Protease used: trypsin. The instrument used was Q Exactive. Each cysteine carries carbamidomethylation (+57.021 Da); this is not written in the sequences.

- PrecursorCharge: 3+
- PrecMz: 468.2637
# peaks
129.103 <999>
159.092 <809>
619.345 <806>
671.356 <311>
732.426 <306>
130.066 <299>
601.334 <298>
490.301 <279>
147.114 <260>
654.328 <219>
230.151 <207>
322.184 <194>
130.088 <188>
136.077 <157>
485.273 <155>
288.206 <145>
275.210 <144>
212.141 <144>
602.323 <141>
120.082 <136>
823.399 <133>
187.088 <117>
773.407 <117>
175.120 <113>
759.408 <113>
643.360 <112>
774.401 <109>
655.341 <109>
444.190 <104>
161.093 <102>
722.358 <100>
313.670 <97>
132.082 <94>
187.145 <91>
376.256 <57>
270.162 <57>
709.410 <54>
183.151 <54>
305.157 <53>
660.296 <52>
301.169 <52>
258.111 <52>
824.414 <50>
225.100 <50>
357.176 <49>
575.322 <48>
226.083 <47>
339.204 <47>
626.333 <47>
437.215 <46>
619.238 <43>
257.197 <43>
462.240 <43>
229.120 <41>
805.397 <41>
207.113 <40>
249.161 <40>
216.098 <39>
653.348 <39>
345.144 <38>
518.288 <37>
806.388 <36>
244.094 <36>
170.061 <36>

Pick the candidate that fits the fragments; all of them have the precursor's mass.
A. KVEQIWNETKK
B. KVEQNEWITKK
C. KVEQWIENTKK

Candidate C. Matches among the b and y ions: 5 for A, 4 for B and 8 for C.

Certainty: very strong, 99%
Fragment assignments: 147.114 (y1), 275.210 (y2), 376.256 (y3), 490.301 (y4), 619.345 (y5), 732.426 (y6), 485.273 (b4), 671.356 (b5), 129.103 (y1-H2O), 130.088 (y1-NH3), 257.197 (y2-H2O), 601.334 (y5-H2O), 602.323 (y5-NH3), 301.169 (y5-H2O^2), 339.204 (b3-H2O), 653.348 (b5-H2O), 654.328 (b5-NH3), 643.360 (a5), 212.141 (internal TK-H2O), 216.098 (internal NT), 226.083 (internal EN-H2O), 229.120 (internal VE), 230.151 (internal TK), 244.094 (internal EN), 258.111 (internal EQ), 345.144 (internal ENT), 357.176 (internal VEQ), 444.190 (internal EQW), 159.092 (immonium W)